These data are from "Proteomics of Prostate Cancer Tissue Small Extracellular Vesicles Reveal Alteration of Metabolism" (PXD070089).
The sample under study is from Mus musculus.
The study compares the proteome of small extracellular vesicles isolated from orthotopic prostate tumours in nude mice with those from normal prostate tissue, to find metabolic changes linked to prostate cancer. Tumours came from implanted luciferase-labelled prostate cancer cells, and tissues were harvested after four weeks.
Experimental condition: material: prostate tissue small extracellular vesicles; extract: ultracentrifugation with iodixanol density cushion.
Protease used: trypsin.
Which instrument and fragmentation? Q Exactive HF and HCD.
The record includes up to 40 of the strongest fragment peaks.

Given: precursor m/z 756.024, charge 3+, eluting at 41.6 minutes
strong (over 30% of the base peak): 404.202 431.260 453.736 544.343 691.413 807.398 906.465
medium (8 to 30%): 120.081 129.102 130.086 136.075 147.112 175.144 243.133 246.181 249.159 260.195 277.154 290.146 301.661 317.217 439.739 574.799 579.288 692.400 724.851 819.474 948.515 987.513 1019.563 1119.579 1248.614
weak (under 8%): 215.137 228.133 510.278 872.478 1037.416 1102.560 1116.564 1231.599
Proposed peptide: LYVQC(+57.02)EDELEDDQQQLLK, probability 90%
Modified residues: carbamidomethylation on C5
Calculated monoisotopic mass: 2265.0471 Da
Cleavages seen: 7 of 17
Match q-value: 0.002
Protein: TRPM8 channel-associated factor 3 (Tcaf3, Q6QR59)
Protein positions: 205-222
Organism: Mus musculus
Order taken from the database: L1-Y2, V3-E8, D12-L16
Peak annotations:
129.10 y1-H2O
130.09 y1-NH3
136.08 Y immonium
147.11 y1
249.16 a2
260.20 y2
277.15 b2
872.48 y7
987.51 y8
1037.42 b8
1116.56 y9